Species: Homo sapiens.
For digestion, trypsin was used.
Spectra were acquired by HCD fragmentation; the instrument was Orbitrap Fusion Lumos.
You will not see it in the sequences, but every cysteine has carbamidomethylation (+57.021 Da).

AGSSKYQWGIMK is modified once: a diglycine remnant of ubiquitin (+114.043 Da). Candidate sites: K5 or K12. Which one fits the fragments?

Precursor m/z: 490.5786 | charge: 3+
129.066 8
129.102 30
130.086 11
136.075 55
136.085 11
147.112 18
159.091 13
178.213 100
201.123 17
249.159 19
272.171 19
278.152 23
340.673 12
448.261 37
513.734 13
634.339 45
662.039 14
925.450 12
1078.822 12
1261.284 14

The modification is located at K5, i.e. AGSSK[+114.0429]YQWGIMK. Supporting ion data: y2 at 278.152, y4 at 448.261 and y5 at 634.339. Fit: K5, not K12.

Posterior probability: 0.99
Ion assignments: 136.08 = immonium Y, 634.34 = y5, 448.26 = y4, 129.10 = y1-H2O, 278.15 = y2, 147.11 = y1, 159.09 = immonium W, 925.45 = y7, 130.09 = y1-NH3, 129.07 = b2